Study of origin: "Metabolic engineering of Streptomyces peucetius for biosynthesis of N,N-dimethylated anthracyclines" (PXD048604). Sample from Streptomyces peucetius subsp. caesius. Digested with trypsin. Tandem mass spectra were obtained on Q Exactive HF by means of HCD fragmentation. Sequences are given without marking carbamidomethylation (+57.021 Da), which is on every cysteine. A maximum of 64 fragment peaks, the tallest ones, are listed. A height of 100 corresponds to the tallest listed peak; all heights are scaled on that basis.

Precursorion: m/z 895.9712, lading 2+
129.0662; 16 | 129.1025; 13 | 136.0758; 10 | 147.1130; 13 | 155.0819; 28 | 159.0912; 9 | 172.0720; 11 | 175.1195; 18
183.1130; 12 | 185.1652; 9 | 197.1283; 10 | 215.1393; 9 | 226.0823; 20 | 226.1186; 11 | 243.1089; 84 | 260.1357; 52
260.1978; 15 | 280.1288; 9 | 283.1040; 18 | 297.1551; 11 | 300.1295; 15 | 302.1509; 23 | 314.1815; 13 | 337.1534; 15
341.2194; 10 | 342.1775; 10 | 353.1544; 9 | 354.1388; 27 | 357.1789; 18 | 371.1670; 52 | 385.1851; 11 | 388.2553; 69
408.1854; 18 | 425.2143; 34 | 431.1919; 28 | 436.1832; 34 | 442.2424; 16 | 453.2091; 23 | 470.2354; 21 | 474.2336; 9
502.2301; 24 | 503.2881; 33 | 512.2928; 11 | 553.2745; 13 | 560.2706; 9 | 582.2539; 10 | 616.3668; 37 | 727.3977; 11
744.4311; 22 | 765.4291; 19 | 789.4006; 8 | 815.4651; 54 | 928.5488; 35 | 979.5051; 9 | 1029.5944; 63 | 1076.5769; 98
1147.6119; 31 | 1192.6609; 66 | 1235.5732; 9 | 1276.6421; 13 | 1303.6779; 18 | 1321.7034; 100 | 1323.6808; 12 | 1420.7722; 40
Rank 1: AGNQVEYTLAQLDGALK
Match confidence: 0.99
Mods: none | Molecular formula: C78H127N21O27 | Calculated monoisotopic mass: 1789.9210 Da | Error: +3.8 ppm | Matched intensity: 59% | Bond coverage: 14 of 16 | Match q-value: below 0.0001 | Precursor neutral mass: 1789.928 Da
Annotated peaks: [(129.0662, "b2+"), (129.1025, "y1-H2O+"), (136.0758, "imm(Y)"), (147.1130, "y1+"), (172.0720, "int(GN)"), (197.1283, "int(TL-H2O)"), (215.1393, "int(TL)"), (226.0823, "b3-NH3+"), (243.1089, "b3+"), (260.1978, "y2+"), (300.1295, "int(GNQ)"), (342.1775, "int(NQV)"), (353.1544, "b4-H2O+"), (354.1388, "b4-NH3+"), (357.1789, "int(QVE)"), (371.1670, "b4+"), (388.2553, "y4+"), (442.2424, "a5+"), (453.2091, "b5-NH3+"), (470.2354, "b5+"), (503.2881, "y5+"), (582.2539, "b6-NH3+"), (616.3668, "y6+"), (727.3977, "y7-NH3+"), (744.4311, "y7+"), (815.4651, "y8+"), (928.5488, "y9+"), (1029.5944, "y10+"), (1192.6609, "y11+"), (1321.7034, "y12+"), (1420.7722, "y13+")]